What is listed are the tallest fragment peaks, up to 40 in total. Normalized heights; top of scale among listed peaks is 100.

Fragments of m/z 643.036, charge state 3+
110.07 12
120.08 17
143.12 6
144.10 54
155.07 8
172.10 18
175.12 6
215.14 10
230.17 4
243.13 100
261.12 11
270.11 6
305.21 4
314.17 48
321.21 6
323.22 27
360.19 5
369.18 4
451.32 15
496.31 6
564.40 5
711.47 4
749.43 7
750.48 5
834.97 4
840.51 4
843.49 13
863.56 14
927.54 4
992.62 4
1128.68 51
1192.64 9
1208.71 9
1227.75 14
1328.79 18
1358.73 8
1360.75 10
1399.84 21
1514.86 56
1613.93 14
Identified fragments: no ion series assigned
ID: none found
Neutral mass: 1926.086 Da

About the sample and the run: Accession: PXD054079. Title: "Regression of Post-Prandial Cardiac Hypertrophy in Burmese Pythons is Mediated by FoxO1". The sample is from Python bivittatus. The sample: material: heart ventricle tissue; mixed: pooled feeding timepoints (TMT multiplex). Cleavage enzyme: trypsin. Instrument | Q Exactive HF-X. Processing: isotope clusters collapsed and converted to charge 1; other peaks left as measured.